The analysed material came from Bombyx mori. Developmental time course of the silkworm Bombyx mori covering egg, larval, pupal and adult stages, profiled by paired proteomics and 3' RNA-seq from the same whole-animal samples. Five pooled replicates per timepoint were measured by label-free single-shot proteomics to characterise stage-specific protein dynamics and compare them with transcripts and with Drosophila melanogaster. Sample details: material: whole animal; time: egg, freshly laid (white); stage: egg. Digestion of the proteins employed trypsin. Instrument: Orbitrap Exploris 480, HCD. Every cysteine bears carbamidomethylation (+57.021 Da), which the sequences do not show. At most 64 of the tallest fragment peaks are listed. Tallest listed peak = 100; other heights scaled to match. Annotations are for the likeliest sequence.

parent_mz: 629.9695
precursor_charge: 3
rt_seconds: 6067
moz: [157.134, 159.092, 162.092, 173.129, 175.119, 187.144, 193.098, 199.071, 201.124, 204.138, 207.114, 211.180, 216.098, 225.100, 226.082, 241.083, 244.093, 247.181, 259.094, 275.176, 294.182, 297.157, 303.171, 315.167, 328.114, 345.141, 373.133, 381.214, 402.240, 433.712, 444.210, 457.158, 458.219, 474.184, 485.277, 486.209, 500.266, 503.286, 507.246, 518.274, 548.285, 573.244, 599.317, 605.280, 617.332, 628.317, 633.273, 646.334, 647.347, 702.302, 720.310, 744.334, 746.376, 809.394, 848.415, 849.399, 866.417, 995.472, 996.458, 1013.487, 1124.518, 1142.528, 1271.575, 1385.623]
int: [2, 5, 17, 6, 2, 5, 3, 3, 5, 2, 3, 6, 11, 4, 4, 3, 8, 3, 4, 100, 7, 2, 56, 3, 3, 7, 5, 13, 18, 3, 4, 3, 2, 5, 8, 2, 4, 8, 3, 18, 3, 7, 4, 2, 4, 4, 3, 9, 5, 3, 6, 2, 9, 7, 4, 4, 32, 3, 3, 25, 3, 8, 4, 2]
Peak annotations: a2 275.18; b2 303.17; y7 866.42; y8 1013.49; b3 402.24; y4 518.27; a1 162.09; y3 381.21; int. TN 216.10; b6 746.38; y5 646.33; y9 1142.53; b4-H2O 485.28; int. NE 244.09; b4 503.29; int. TNE 345.14; y6 809.39; y2 294.18; int. VT-CO 173.13; int. VT 201.12; int. NEE 373.13; int. TNEE 474.18; int. HS 225.10; b5-H2O 599.32; y4-H2O 500.27; y10 1271.58; int. NE-H2O 226.08; b5 617.33; y5-H2O 628.32; int. EE 259.09; int. VTNE 444.21; y9-H2O 1124.52; y8-NH3 996.46; int. EE-H2O 241.08; y8 2+ 507.25; y8-H2O 995.47; y7 2+ 433.71; int. VTN 315.17; int. GYQH 486.21; y11 1385.62; int. VTN-H2O 297.16
Sequence: (+26)-YLVTNEEFGYQHSFK 90%
Modified residues: an acetaldehyde adduct on the N-terminus
Precursor error: +1.5 ppm
Cleavages seen: 12 of 14
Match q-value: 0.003
Neutral mass: 1886.887 Da
Order not fixed by the main ion series: Y1-L2, F14-K15